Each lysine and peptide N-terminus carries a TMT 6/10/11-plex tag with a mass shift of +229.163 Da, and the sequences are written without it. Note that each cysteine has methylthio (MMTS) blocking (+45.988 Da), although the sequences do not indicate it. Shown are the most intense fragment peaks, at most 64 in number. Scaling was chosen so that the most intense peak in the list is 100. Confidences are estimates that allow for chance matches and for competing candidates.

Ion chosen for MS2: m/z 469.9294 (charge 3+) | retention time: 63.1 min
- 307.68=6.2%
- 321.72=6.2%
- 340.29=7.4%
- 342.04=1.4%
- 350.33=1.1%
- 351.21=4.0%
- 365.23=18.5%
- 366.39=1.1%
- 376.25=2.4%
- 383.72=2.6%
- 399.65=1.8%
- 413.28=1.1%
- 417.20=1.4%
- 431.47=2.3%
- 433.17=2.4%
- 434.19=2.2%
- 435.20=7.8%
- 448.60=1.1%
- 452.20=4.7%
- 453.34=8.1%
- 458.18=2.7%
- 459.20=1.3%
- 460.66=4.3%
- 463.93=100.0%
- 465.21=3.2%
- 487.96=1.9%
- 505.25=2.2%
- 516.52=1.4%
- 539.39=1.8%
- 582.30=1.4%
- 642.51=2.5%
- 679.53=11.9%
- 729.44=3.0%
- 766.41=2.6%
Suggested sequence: QFHSPFIFR
Assignment confidence: 99%
Mods: only the fixed ones
Theoretical neutral mass: 1406.7662 Da
Precursor mass error: +0.1 ppm
Backbone bonds with an ion: 4 of 8
Source protein: Integrin alpha-11 (ITGA11, Q9UKX5)
Residues: 1112-1120
Species: Homo sapiens
Order not fixed by the main ion series: Q1-F2, P5-F6, I7-R9
Assigned peaks: 321.72 = b3++; 340.29 = y5++; 365.23 = b4++; 383.72 = y6++; 435.20 = y3; 452.20 = y7++; 463.93 = precursor-H2O+++; 505.25 = b2; 642.51 = b3; 679.53 = y5; 729.44 = b4; 766.41 = y6

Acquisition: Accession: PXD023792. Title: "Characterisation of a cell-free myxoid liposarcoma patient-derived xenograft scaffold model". Source species: Homo sapiens. Sample conditions: material: decellularised tumour scaffold; clinical group: myxoid liposarcoma. Cleaved with trypsin. Instrument: Orbitrap Fusion, CID. MS2 resolution: low (0.5 m/z tolerance).